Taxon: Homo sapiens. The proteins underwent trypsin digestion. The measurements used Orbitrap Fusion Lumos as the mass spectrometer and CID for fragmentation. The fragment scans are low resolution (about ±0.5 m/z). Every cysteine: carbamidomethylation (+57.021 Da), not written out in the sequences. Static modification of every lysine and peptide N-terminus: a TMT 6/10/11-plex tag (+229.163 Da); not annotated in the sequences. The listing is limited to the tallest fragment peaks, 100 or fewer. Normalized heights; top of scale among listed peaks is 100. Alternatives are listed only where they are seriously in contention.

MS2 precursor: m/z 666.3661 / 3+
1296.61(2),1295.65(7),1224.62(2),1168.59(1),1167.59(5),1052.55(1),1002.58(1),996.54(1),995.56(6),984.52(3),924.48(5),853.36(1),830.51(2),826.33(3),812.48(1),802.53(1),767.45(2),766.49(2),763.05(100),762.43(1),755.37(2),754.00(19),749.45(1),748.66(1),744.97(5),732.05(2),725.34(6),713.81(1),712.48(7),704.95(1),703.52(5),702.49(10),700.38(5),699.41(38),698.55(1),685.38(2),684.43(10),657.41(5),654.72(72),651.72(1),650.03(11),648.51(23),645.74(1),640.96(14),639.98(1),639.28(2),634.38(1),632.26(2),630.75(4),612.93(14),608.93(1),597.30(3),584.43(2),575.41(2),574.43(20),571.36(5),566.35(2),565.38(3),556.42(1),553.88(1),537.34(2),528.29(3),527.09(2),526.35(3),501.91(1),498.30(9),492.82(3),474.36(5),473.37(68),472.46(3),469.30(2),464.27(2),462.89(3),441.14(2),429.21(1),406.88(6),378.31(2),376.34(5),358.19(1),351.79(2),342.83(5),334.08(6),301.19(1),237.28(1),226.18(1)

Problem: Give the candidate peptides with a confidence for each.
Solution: QGGVQPQAGDGAQTPK (prob. 99%)

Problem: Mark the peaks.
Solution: y1+ = 376.34, y2+ = 473.37, y2+ iso1 = 474.36, y8-H2O++ = 492.82, b8++ = 498.30, y9-H2O++ = 528.29, b4+ = 571.36, y3+ = 574.43, y3+ iso1 = 575.41, b10++ = 584.43, b11++ = 612.93, y11-H2O++ = 640.96, b12++ = 648.51, y11++ = 650.03, y4-H2O+ = 684.43, b5+ = 699.41, b5+ iso1 = 700.38, y4+ = 702.49, b13++ = 712.48, b14-H2O++ = 754.00, b14++ = 763.05, b7+ = 924.48, y8-H2O+ = 984.52, b8+ = 995.56, b8+ iso1 = 996.54, b10+ = 1167.59, b10+ iso1 = 1168.59, b12+ = 1295.65, b12+ iso1 = 1296.61

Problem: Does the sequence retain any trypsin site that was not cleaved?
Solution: None.

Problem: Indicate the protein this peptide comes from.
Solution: E3 ubiquitin-protein ligase TRIM56 (TRIM56, Q9BRZ2), residues 405 to 420.

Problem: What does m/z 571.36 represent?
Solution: The ion b4+ accounts for m/z 571.36: the first 4 residues (QGGV), charge 1+.